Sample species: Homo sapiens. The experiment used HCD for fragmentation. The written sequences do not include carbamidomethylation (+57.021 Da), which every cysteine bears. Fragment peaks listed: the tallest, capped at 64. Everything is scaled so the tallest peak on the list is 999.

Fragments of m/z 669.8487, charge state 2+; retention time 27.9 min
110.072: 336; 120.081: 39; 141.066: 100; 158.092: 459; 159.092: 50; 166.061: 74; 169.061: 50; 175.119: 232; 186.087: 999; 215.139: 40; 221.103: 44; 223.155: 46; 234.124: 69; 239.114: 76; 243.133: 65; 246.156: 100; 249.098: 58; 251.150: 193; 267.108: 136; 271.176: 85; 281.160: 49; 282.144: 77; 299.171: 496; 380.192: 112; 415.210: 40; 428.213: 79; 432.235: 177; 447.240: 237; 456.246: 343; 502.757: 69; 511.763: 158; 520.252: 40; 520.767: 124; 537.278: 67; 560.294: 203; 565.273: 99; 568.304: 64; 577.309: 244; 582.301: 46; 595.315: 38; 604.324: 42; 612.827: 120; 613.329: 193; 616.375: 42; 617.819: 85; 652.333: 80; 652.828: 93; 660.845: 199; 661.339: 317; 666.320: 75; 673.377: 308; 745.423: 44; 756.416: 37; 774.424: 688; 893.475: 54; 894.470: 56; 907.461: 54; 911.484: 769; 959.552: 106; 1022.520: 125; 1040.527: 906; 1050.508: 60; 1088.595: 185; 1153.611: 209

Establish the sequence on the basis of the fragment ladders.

The precursor ion at m/z 669.8487 carries charge 2+, so its neutral mass is 1337.683 Da.

The y series goes from the C-terminus, and its starting value is water plus a proton (19.018):
y1 175.119: +156.101 = R
y2 246.156: +71.037 = A
y3 432.235: +186.079 = W
y4 560.294: +128.059 = Q
y5 673.377: +113.083 = L/I
y6 774.424: +101.047 = T
y7 911.484: +137.060 = H
y8 1040.527: +129.043 = E
y9 1153.611: +113.084 = L/I
From the last y ion to the whole peptide (MH+): 185.08 = a gap that may be A + N, or G + Q (this step gives no order)

b ladder as read from the N-terminus, with a proton (1.007) as the base:
b2 186.087: +185.080 = a gap that may be A + N, or G + Q (this step gives no order)
b3 299.171: +113.084 = L/I
b4 428.213: +129.042 = E
b5 565.273: +137.060 = H
b6 666.320: +101.047 = T
b8 907.461: +241.141 = a gap that may be L/I + Q (this step gives no order)
Going from the last b ion to the whole peptide (MH+ minus water): 413.22 = a gap, left open

Putting the steps together: <gap 185.080>LEHTLQWAR. This is not a full sequence. L = Leu or Ile.

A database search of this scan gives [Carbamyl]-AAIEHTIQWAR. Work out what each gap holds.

185.080 Da is [Carbamyl]-AA, whose residues add up to 185.080.
Calculated mass 1337.684 Da; observed 1337.683 Da.

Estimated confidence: 99%
Peak assignments:
  110.07 imm. H
  158.09 a2
  159.09 imm. W
  175.12 y1
  186.09 b2
  215.14 internal-TI
  221.10 internal-HT-H2O
  239.11 internal-HT
  243.13 internal-IE
  246.16 y2
  249.10 internal-EH-H2O
  267.11 internal-EH
  271.18 a3
  281.16 b3-H2O
  299.17 b3
  380.19 internal-IEH
  415.21 y3-NH3
  428.21 b4
  432.24 y3
  447.24 y7-H2O++
  456.25 y7++
  511.76 y8-H2O++
  520.77 y8++
  537.28 a5
  560.29 y4
  565.27 b5
  568.30 y9-H2O++
  577.31 y9++
  612.83 y10++
  660.85 precursor-H2O++
  661.34 precursor-NH3++
  666.32 b6
  673.38 y5
  756.42 y6-H2O
  774.42 y6
  893.48 y7-H2O
  907.46 b8
  911.48 y7
  1022.52 y8-H2O
  1040.53 y8
  1153.61 y9